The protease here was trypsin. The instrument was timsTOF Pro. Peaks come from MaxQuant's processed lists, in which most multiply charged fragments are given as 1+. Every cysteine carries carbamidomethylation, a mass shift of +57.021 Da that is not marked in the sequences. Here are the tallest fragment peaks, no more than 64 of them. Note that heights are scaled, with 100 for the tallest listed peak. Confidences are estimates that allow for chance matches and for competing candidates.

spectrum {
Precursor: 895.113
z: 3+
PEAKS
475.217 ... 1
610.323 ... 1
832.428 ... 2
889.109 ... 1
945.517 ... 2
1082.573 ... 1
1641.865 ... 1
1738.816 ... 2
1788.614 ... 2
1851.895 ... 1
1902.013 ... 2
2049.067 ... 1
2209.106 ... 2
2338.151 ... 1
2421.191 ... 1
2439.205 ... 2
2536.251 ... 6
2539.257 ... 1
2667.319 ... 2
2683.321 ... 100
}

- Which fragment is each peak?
  m/z 832.428: y7
m/z 945.517: y8
m/z 1082.573: y9
m/z 610.323: y10++
m/z 1641.865: y14
m/z 1902.013: y16
m/z 2049.067: y17
m/z 2209.106: y18
m/z 2338.151: y19
m/z 2439.205: y20
m/z 2536.251: y21
m/z 475.217: b4
m/z 1738.816: b14
m/z 1851.895: b15
m/z 2421.191: y20-H2O
m/z 889.109: precursor-H2O+++
m/z 2683.321: precursor

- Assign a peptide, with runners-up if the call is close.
  FPTECFFLTLHAHHLSILPSCR
Est. probability: 0.99

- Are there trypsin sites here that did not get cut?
  There are none.